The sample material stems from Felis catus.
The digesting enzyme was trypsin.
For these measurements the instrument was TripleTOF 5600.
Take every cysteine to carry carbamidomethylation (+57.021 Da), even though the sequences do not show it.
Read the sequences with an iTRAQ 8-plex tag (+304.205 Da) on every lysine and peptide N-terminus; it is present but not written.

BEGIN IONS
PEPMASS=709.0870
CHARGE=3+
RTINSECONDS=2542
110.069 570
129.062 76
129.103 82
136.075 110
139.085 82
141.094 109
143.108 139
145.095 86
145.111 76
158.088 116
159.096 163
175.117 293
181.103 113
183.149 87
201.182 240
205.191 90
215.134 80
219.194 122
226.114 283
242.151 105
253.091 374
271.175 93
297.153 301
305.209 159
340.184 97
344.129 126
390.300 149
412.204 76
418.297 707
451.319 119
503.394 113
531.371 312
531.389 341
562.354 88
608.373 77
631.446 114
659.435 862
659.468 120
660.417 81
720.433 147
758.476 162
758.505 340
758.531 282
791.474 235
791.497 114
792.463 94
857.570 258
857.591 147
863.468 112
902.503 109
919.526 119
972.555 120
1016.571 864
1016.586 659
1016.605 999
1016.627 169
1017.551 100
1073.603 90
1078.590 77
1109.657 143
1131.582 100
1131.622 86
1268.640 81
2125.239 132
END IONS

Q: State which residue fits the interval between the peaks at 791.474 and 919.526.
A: Here the gap is 128.052, a match for glutamine (Q) with its residue mass of 128.059.

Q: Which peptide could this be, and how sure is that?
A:
1. LLQVVHDPQALATFLR | 99%

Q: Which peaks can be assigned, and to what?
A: y1 at 175.12 | y6 at 720.43 | y7 at 791.47 | y8 at 919.53 | y9 at 1016.59 | y10 at 1131.62 | b1 at 418.30 | b2 at 531.39 | b3 at 659.44 | b4 at 758.51 | b5 at 857.57 | b7 at 1109.66 | y2-NH3 at 271.18 | y8-NH3 at 902.50 | a1 at 390.30 | a2 at 503.39 | a3 at 631.45 | precursor at 2125.24 | internal LQ at 242.15 | internal HD at 253.09 | internal PQA at 297.15 | imm H at 110.07 | intact tag at 305.21

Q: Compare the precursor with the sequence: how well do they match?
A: The mass error is +1.4 ppm, as the calculated m/z is 709.0860.